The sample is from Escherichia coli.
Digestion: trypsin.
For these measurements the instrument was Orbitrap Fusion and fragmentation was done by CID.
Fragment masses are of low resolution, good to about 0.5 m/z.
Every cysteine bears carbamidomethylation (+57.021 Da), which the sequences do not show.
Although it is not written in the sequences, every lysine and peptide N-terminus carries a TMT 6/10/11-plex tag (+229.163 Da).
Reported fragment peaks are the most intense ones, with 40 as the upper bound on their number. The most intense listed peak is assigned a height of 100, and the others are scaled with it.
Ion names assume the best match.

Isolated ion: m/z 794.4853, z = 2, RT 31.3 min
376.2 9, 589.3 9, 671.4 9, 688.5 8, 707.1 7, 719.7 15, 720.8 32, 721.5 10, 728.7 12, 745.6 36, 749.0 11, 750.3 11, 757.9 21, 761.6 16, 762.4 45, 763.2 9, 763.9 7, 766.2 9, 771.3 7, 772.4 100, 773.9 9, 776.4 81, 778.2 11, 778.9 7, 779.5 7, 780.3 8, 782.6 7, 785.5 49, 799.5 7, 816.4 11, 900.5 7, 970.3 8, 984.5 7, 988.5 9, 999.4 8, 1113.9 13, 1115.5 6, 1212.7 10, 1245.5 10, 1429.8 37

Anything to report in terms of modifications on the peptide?
No, none.

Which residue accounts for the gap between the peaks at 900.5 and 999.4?
gap=98.9; residue=valine (V); residue mass=99.1

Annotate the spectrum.
y1 +K 376.2, y3 +NV 589.3, y4 +V 688.5, y5 +Q 816.4, y7 +GD 988.5, y10 +GSL 1245.5, b6 772.4, b7 +Q 900.5, b8 +V 999.4, b10 +NV 1212.7, y4-NH3 671.4, y5-NH3 799.5, precursor-H2O^2 785.5

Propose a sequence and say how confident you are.
LGSLGDQVNVK [near certain, 99%]

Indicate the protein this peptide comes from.
Large ribosomal subunit protein bL9 (rplI, P0A7R3), residues 12 to 22.

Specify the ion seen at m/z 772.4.
Assignment for m/z 772.4: b6, i.e. the first 6 residues (LGSLGD), charge 1+.